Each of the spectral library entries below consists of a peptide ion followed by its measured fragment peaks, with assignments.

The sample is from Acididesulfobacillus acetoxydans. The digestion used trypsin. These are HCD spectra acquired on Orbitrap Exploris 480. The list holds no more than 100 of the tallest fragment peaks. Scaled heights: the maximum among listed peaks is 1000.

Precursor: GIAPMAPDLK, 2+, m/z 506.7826
(101.071,39);(102.056,67);(104.053,71) imm(M);(110.072,146);(115.087,164)
(120.082,156);(129.103,428) y1-H2O;(130.087,118) y1-NH3;(136.077,101);(141.103,127)
(143.082,117);(143.119,875) a2;(144.066,201);(147.114,259) y1;(153.103,79) b2-H2O
(169.097,109);(171.094,40);(171.114,869) b2;(175.120,201);(187.146,90)
(189.088,378);(197.129,101);(199.072,135);(201.106,213);(201.126,58)
(211.678,40);(213.088,86);(215.140,419);(217.083,350);(217.138,44)
(226.157,67);(229.101,94);(233.166,73);(242.151,171) b3;(242.185,66) y2-H2O
(243.133,170);(244.167,223);(259.140,49);(260.197,505) y2;(261.162,40)
(284.125,104) APD internal;(284.163,120);(294.183,44);(300.137,202) APM internal;(309.670,48)
(312.158,210);(326.172,64) PDL internal;(341.672,150);(371.170,43);(377.211,55)
(386.149,62);(386.209,949) y7²⁺;(388.232,186);(398.208,57);(398.717,58)
(414.196,68);(421.727,107) y8²⁺;(430.738,208);(471.272,182);(472.279,500) y4
(477.239,45);(488.247,88);(510.255,43);(512.218,325) PMAPD internal;(517.260,82)
(527.280,78);(528.266,41);(535.269,319);(537.275,111);(543.317,516) y5
(579.825,60);(591.312,54);(593.276,60);(593.820,50);(597.309,56)
(600.348,68);(611.315,50);(618.215,61);(618.338,886);(625.293,80)
(628.335,43);(656.334,90);(674.358,498) y6;(675.844,106);(682.338,1000)
(685.527,40);(700.341,64);(731.424,236);(741.398,43);(753.407,65) y7-H2O
(770.443,413);(771.413,991) y7;(795.420,218);(798.419,131);(842.446,274) y8
(846.469,44);(869.451,113);(881.469,43);(899.494,256);(900.484,94)
Estimated confidence: confident

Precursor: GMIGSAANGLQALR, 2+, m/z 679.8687
(102.055,19);(104.054,40) imm(M);(110.072,59);(113.072,124);(115.087,41) AA-CO internal
(117.503,24);(117.512,39);(120.082,76);(129.103,155);(136.076,35)
(143.083,29) AA internal;(143.119,39) IG-CO internal;(147.114,55);(151.334,19);(157.134,20)
(159.078,31) SA internal;(161.075,138) a2;(168.830,20);(171.114,52) IG internal;(175.120,140) y1
(185.092,23);(187.145,23);(189.070,231) b2;(189.090,26);(197.130,34)
(199.182,60);(201.089,34);(201.124,45);(215.142,38);(217.138,23)
(250.118,23);(257.131,49);(258.147,47) IGS internal;(267.151,69);(268.920,20)
(272.173,19);(283.179,21);(287.136,37) GSAA internal;(288.203,65) y2;(295.146,39)
(302.155,41) b3;(343.212,28);(347.137,23);(359.243,85) y3;(365.265,21)
(370.212,27) GLQA internal;(404.166,45);(415.222,32);(441.246,29);(454.937,27)
(470.265,29);(487.300,149) y4;(499.236,32) b6-H2O;(528.797,24);(552.287,25)
(553.270,30);(570.275,23) b7-H2O;(585.837,49) y12²⁺;(586.350,36);(600.391,49) y5
(646.287,27);(657.407,337) y6;(662.352,30);(670.861,42) precursor-H2O²⁺;(673.680,28)
(723.373,29);(752.411,77);(754.415,48);(759.379,51);(771.452,438) y7
(825.469,42) y8-NH3;(826.448,24);(842.490,536) y8;(844.475,187);(894.456,38)
(913.523,313) y9;(942.542,40);(943.550,65);(947.488,42);(964.313,27)
(982.542,33) y10-H2O;(983.523,32) y10-NH3;(1000.554,294) y10;(1014.573,66);(1020.514,31)
(1039.564,59) y11-H2O;(1040.562,68) y11-NH3;(1056.600,30);(1057.581,1000) y11;(1064.353,29)
(1133.626,60);(1143.620,59);(1170.661,160) y12;(1291.580,54)
Estimated confidence: confident